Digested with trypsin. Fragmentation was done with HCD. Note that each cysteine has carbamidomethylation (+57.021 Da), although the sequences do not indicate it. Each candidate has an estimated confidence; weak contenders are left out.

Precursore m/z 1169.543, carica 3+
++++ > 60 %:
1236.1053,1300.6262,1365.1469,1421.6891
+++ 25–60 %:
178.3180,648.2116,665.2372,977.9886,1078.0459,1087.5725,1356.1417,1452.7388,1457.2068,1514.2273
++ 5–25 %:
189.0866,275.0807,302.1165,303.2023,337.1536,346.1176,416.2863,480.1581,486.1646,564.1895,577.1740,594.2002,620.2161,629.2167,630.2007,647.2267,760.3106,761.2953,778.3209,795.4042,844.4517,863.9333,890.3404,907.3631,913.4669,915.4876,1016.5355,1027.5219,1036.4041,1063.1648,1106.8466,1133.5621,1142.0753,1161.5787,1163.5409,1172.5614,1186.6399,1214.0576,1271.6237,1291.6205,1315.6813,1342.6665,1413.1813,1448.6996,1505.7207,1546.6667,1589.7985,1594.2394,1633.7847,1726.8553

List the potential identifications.
TSMCNALEEMGQTVEVHHHEVATAGQNEIGVK - 98%

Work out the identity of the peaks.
{"y_3": 303.2023, "y_4": 416.2863, "y_8": 844.4517, "y_9": 915.4876, "y_10": 1016.5355, "y_11": 1087.5725, "y_12": 1186.6399, "y_13": 1315.6813, "y_14": 1452.7388, "y_15": 1589.7985, "y_15++": 795.4042, "y_16": 1726.8553, "y_16++": 863.9333, "y_17++": 913.4669, "y_18++": 977.9886, "y_19++": 1027.5219, "y_20++": 1078.0459, "y_21++": 1142.0753, "y_23++": 1236.1053, "y_24++": 1300.6262, "y_25++": 1365.1469, "y_26++": 1421.6891, "y_27++": 1457.2068, "y_28++": 1514.2273, "y_29++": 1594.2394, "y_29+++": 1063.1648, "y_30+++": 1106.8466, "b_2": 189.0866, "b_4": 480.1581, "b_5": 594.2002, "b_6": 665.2372, "b_7": 778.3209, "b_8": 907.3631, "b_9": 1036.4041, "y_21-NH3++": 1133.5621, "y_22-H2O++": 1161.5787, "y_24-H2O++": 1291.6205, "y_25-H2O++": 1356.1417, "y_26-NH3++": 1413.1813, "y_27-NH3++": 1448.6996, "y_28-NH3++": 1505.7207, "b_3-H2O": 302.1165, "b_5-NH3": 577.1740, "b_6-H2O": 647.2267, "b_6-NH3": 648.2116, "b_7-H2O": 760.3106, "b_7-NH3": 761.2953, "b_8-NH3": 890.3404, "prec-H2O+++": 1163.5409, "internal-CN": 275.0807, "internal-CNA": 346.1176}